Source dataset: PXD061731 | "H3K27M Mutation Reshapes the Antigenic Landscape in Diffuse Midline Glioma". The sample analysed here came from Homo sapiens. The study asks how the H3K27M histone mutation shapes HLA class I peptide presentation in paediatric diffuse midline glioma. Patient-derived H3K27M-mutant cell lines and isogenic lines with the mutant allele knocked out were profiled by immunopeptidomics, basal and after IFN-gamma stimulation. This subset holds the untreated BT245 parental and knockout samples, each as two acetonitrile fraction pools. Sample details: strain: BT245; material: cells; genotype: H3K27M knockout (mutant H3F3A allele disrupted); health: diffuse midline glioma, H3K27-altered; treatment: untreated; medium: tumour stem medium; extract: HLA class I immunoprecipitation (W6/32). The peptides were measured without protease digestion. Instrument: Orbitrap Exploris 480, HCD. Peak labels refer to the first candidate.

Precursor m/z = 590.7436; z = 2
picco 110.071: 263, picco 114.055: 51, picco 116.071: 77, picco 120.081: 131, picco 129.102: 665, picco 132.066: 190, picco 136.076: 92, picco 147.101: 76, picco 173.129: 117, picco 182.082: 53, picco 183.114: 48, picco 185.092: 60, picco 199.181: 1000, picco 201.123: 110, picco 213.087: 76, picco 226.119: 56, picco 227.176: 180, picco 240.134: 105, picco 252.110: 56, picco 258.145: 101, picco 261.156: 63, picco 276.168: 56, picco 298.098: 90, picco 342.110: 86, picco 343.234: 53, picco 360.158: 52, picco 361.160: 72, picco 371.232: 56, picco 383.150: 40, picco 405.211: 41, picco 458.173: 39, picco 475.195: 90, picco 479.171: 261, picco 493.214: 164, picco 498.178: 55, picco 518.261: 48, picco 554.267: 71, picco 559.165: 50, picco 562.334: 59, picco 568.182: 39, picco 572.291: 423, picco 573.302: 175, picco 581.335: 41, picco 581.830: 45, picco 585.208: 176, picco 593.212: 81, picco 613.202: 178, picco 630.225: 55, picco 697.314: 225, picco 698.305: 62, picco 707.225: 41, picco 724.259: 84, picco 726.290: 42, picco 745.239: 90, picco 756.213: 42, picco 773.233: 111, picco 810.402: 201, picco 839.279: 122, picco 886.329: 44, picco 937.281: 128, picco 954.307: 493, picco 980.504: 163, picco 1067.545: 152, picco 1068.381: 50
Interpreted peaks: 110.071 is imm. H, 136.076 is imm. Y, 182.082 is y1, 199.181 is a2, 227.176 is b2, 342.110 is y2, 383.150 is int. MNH, 479.171 is y3, 498.178 is int. DMNH, 593.212 is y4, 707.225 is y5-NH3, 724.259 is y5, 839.279 is y6, 937.281 is y7-NH3, 954.307 is y7
Ranking:
  LLDDMNHC[Carbamidomethyl]Y (0.99)
Modified residues: carbamidomethylation on C8 | Elemental formula: C49H73N13O17S2 | Theoretical neutral mass: 1179.4689 Da | Mass error: +3.2 ppm | Explained intensity: 36% | Bonds covered: 7 of 8 | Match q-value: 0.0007 | Source protein: DNA-binding protein inhibitor ID-3 (ID3, Q02535) | Position in protein: 40-48 | Protein's organism: Homo sapiens | Order not shown by the fragments: none